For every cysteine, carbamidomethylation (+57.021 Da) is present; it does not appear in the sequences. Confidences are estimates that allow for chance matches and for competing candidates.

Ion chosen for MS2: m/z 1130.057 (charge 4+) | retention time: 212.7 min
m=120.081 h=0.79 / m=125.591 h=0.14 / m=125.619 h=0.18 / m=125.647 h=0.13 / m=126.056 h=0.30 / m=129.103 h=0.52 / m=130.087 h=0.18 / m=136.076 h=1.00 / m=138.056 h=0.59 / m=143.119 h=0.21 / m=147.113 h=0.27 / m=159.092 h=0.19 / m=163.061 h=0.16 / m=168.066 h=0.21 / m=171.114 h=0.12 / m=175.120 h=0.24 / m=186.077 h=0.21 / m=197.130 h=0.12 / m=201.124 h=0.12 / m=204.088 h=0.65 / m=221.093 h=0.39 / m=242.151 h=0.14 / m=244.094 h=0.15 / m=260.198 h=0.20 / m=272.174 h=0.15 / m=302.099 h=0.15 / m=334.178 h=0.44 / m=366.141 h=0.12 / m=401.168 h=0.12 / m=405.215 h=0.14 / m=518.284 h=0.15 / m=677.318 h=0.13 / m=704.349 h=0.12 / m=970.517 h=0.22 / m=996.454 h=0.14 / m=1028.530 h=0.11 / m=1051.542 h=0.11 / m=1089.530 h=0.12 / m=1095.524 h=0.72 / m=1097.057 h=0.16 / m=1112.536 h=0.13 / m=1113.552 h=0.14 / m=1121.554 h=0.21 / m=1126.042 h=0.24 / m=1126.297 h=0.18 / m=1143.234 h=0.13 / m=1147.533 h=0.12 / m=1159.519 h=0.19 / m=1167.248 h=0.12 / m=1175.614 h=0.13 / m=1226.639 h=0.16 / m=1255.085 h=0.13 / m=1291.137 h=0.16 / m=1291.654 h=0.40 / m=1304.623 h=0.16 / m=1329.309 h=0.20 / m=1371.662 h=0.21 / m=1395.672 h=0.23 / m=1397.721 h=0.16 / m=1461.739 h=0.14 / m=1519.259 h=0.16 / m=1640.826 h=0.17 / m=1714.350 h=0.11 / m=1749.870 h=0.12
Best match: YGLAGANDEEAFEIDQNVEFLHDIRAKAAAVYYEADEELK - 90%
Modified residues: none | Calculated monoisotopic mass: 4516.1347 Da | Explained intensity: 40% | Bonds covered: 14 of 39 | Species: Bombyx mori | Precursor neutral mass: 4516.199 Da
Identified fragments:
m=120.081 h=0.79 = imm F / m=125.591 h=0.14 = unassigned / m=125.619 h=0.18 = unassigned / m=125.647 h=0.13 = unassigned / m=126.056 h=0.30 = unassigned / m=129.103 h=0.52 = y1-H2O / m=130.087 h=0.18 = y1-NH3 / m=136.076 h=1.00 = imm Y / m=138.056 h=0.59 = unassigned / m=143.119 h=0.21 = unassigned / m=147.113 h=0.27 = y1 / m=159.092 h=0.19 = unassigned / m=163.061 h=0.16 = unassigned / m=168.066 h=0.21 = unassigned / m=171.114 h=0.12 = unassigned / m=175.120 h=0.24 = unassigned / m=186.077 h=0.21 = unassigned / m=197.130 h=0.12 = unassigned / m=201.124 h=0.12 = unassigned / m=204.088 h=0.65 = unassigned / m=221.093 h=0.39 = b2 / m=242.151 h=0.14 = int(GLA) / m=244.094 h=0.15 = unassigned / m=260.198 h=0.20 = y2 / m=272.174 h=0.15 = unassigned / m=302.099 h=0.15 = unassigned / m=334.178 h=0.44 = b3 / m=366.141 h=0.12 = unassigned / m=401.168 h=0.12 = unassigned / m=405.215 h=0.14 = b4 / m=518.284 h=0.15 = y4 / m=677.318 h=0.13 = unassigned / m=704.349 h=0.12 = y6 / m=970.517 h=0.22 = y17^2 / m=996.454 h=0.14 = y8 / m=1028.530 h=0.11 = unassigned / m=1051.542 h=0.11 = unassigned / m=1089.530 h=0.12 = unassigned / m=1095.524 h=0.72 = unassigned / m=1097.057 h=0.16 = unassigned / m=1112.536 h=0.13 = unassigned / m=1113.552 h=0.14 = unassigned / m=1121.554 h=0.21 = unassigned / m=1126.042 h=0.24 = unassigned / m=1126.297 h=0.18 = unassigned / m=1143.234 h=0.13 = unassigned / m=1147.533 h=0.12 = unassigned / m=1159.519 h=0.19 = y9 / m=1167.248 h=0.12 = unassigned / m=1175.614 h=0.13 = unassigned / m=1226.639 h=0.16 = y21^2 / m=1255.085 h=0.13 = unassigned / m=1291.137 h=0.16 = unassigned / m=1291.654 h=0.40 = unassigned / m=1304.623 h=0.16 = unassigned / m=1329.309 h=0.20 = unassigned / m=1371.662 h=0.21 = y36^3 / m=1395.672 h=0.23 = unassigned / m=1397.721 h=0.16 = y24^2 / m=1461.739 h=0.14 = y25^2 / m=1519.259 h=0.16 = y26^2 / m=1640.826 h=0.17 = unassigned / m=1714.350 h=0.11 = unassigned / m=1749.870 h=0.12 = unassigned

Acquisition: Derived from Bombyx mori. The study characterises the N-glycome and N-glycoproteome of the silkworm Bombyx mori larvae and pupae, including virus-susceptible and virus-resistant strains, and finds glucuronylated and phosphorylcholine-modified glycans. The deposited run is a HILIC-enriched tryptic glycopeptide sample used to identify which proteins carry these glycans. Silkworm proteins, HILIC-enriched and trypsin-digested in solution (or gel bands in-gel digested), run on an Ultimate 3000 nano-HPLC with PepMap precolumn and a Q Exactive HF by LC-MS/MS. Sample conditions: extract: HILIC glycopeptide enrichment, trypsin in-solution digest. The proteins were cleaved with trypsin. Run on Q Exactive HF, fragmented with HCD.